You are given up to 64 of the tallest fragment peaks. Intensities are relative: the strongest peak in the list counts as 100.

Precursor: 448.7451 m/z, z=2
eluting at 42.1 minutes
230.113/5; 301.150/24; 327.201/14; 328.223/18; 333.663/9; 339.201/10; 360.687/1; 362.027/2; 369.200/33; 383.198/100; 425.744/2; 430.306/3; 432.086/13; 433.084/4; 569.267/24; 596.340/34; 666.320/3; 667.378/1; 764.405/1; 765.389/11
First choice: TQAPGNPVL
Confidence: probable
Formula: C39H65N11O13 | Monoisotopic mass: 895.4763 Da | Mass error: -0.8 ppm | Bond coverage: 5 of 8 | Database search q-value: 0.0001 | Species: Homo sapiens | Measured neutral mass: 895.476 Da | Order not fixed by the main ion series: T1-Q2, P4-N6
Fragment matches:
y_6 596.340
b_3 301.150
b_6 569.267
y_3 328.223
b_8 765.389
b_2 230.113
b_7 666.320
y_7 667.378

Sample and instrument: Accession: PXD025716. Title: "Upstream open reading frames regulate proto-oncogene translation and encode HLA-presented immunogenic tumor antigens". Sample from Homo sapiens. Recorded for this sample: material: CD34-enriched hematopoietic progenitor cells from mobilized blood; clinical group: benign (no hematological malignancy); extract: HLA class I peptides (W6/32 immunoaffinity); method: nano-LC-MS/MS, Orbitrap Fusion Lumos, CID, positive. The workflow contained no protease digestion step. Fragmented using CID.